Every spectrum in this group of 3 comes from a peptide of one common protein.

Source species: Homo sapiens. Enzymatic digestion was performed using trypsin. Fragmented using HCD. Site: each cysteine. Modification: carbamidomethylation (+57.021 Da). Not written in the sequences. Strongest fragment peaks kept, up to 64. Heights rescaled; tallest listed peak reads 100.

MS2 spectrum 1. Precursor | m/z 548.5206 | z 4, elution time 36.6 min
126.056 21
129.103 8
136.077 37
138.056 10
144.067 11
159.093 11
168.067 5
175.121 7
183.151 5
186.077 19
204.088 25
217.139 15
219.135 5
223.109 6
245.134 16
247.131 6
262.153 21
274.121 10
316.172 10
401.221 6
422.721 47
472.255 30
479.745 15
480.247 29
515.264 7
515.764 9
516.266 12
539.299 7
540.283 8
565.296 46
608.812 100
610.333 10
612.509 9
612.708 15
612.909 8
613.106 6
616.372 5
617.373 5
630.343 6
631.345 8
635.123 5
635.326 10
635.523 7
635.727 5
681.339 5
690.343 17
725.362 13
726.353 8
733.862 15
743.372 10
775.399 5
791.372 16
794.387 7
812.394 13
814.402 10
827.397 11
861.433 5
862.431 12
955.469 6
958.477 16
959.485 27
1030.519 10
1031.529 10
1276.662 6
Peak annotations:
ion	m/z
y(1)+	175.121
y(2)+	262.153
y(7)++	422.721
y(8)++	472.255
y(9)++	565.296
y(10)++	608.812
y(11)++	690.343
y(12)++	733.862
y(13)++	791.372
b(5)+	539.299
b(6)+	610.333
b(7)+	725.362
b(8)+	812.394
y(4)-NH3++	223.109
y(11)-H2O++	681.339
b(8)-H2O+	794.387
SW internal	274.121
imm(Y)	136.077
imm(W)	159.093
What it could be: {"KPQNAADSYSWVPERAESR": 0.90}

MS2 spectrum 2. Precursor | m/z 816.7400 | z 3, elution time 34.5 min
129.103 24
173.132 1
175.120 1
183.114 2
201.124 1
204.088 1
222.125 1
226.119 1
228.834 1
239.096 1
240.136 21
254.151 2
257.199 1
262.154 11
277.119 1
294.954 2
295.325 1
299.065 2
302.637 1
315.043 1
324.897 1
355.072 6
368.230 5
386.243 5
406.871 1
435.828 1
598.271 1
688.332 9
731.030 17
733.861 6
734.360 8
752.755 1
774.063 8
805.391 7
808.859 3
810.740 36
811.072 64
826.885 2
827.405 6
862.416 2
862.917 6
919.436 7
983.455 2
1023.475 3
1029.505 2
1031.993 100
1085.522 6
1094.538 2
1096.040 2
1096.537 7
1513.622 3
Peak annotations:
ion	m/z
y(1)+	175.120
y(2)+	262.154
y(12)++	733.861
y(14)++	826.885
y(15)++	862.416
y(16)++	919.436
y(17)++	983.455
y(18)++	1031.993
y(18)+++	688.332
y(19)++	1096.040
y(19)+++	731.030
b(3)+	386.243
b(18)++	1029.505
y(7)-NH3+	827.405
y(18)-NH3++	1023.475
b(2)-H2O+	240.136
b(3)-H2O+	368.230
b(19)-NH3++	1085.522
p-H2O+++	810.740
p-NH3+++	811.072
PQ internal	226.119
KK internal	257.199
y(12)++ isotope	734.360
What it could be: {"EKKPQNAADSYSWVPERAESR": 0.99}

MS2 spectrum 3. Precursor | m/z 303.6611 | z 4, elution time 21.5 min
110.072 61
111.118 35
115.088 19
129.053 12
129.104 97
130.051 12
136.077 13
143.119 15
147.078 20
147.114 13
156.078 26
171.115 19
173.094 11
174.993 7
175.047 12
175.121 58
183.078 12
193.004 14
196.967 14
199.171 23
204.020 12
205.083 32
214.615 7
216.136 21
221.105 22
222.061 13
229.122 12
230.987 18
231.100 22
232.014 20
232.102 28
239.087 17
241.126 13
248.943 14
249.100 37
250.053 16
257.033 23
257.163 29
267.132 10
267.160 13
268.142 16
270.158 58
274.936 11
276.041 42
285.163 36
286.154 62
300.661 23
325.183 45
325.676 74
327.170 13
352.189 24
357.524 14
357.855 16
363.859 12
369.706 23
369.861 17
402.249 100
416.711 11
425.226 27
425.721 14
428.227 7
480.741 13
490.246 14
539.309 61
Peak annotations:
ion	m/z
y(1)+	175.121
y(3)+	402.249
y(4)+	539.309
y(4)++	270.158
y(6)++	369.706
b(2)+	216.136
b(3)++	173.094
y(2)-NH3+	286.154
y(5)-NH3++	325.676
y(7)-H2O++	425.226
y(7)-NH3++	425.721
b(3)-H2O+	327.170
imm(H)	110.072
What it could be: {"SKEEAQHVQR": 0.99}

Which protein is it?
Complement component C1q receptor (CD93, Q9NPY3).

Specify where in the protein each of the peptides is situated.
SKEEAQHVQR (65-74), EKKPQNAADSYSWVPERAESR (618-638), KPQNAADSYSWVPERAESR (620-638).

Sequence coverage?
Of the 652 residues in the protein, the peptides cover 31, or 5%.